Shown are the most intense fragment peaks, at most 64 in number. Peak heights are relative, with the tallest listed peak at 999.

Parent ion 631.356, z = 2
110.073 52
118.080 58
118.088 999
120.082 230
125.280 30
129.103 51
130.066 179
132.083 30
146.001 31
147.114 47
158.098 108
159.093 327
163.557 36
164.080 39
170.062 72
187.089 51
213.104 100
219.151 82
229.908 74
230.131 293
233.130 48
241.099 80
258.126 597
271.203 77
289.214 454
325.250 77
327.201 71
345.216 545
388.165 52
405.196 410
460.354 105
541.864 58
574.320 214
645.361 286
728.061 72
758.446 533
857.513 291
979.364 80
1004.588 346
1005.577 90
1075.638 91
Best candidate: WAFVLASAAPTK (secure)
Mods: none | Chemical formula: C61H92N14O15 | Matched intensity: 57% | Cleavages seen: 7 of 11 | Precursor neutral mass: 1260.697 Da | Order taken from the database: W1-A2, S7-A9, P10-T11
What each peak is: 120.082 [imm. F], 129.103 [y1-H2O], 147.114 [y1], 159.093 [imm. W], 230.131 [a2], 258.126 [b2], 327.201 [y3-H2O], 345.216 [y3], 405.196 [b3], 574.320 [y6], 645.361 [y7], 758.446 [y8], 857.513 [y9], 1004.588 [y10]

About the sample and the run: The origin of the sample is Homo sapiens. enzyme=trypsin. Peptide fragmentation: HCD.